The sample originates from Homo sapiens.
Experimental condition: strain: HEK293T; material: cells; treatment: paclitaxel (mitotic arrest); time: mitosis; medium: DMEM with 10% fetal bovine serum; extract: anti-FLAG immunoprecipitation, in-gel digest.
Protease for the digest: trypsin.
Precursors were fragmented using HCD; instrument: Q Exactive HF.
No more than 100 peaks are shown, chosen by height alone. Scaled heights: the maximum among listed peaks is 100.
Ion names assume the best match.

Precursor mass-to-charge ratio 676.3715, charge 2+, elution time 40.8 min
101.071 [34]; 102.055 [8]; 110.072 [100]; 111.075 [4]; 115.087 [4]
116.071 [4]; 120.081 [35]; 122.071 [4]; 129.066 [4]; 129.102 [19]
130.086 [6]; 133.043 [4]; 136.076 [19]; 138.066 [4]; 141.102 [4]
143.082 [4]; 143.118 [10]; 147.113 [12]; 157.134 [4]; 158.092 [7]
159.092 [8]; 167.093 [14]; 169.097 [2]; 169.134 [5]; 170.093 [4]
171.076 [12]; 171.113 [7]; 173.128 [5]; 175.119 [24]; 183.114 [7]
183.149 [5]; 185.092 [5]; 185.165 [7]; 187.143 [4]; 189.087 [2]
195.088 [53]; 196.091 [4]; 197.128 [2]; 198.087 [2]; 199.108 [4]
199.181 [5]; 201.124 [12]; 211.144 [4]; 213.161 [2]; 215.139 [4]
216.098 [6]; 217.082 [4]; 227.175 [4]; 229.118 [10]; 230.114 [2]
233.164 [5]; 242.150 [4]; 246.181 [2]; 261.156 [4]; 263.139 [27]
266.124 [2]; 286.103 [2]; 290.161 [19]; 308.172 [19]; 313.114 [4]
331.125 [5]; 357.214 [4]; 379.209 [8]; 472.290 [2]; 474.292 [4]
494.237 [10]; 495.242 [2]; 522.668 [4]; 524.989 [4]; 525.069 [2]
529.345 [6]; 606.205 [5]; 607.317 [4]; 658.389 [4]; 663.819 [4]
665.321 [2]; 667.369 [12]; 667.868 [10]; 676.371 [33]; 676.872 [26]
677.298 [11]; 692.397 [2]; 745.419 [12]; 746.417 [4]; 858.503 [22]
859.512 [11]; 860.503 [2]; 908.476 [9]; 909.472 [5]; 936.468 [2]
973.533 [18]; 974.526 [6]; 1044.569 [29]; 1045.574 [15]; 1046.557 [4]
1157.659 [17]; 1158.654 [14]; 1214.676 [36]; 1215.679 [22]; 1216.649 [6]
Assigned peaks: y1 +R 175.119; y4 +LQL 529.345; y5 +E 658.389; y6 +S 745.419; y7 +L 858.503; y8 +D 973.533; y9 +A 1044.569; y10 +L 1157.659; y11 +G 1214.676; b2 +HG 195.088; b3 +L 308.172; b4 +A 379.209; b5 +D 494.237; b6 +L 607.317; y1-NH3 158.092; b3-H2O 290.161; a2 167.093; p-H2O++ 667.369; p++ 676.371; int. GL-CO 143.118; int. GL 171.113; int. LS-CO 173.128; int. LS-H2O 183.114; int. SE-CO 189.087; int. LS 201.124; int. SE 217.082; int. DL 229.118; int. LQ 242.150; imm Q 101.071; imm E 102.055; imm H 110.072; imm H isotope 111.075; b2 isotope 196.091; b5 isotope 495.242; p-H2O++ isotope 667.868; p++ isotope 676.872; y6 isotope 746.417; y7 isotope 859.512; y9 isotope 1045.574; y10 isotope 1158.654; y11 isotope 1215.679
Proposed sequence: HGLADLSELQLR, almost certain
Chemical formula: C58H98N18O19
Theoretical neutral mass: 1350.7256 Da
Intensity explained: 66%
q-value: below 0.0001
Source protein: Probable E3 ubiquitin-protein ligase HERC1 (HERC1, Q15751)
Protein positions: 2286-2297
Species: Homo sapiens
Neutral mass: 1350.728 Da
Residues whose order the peaks leave open: L9-L11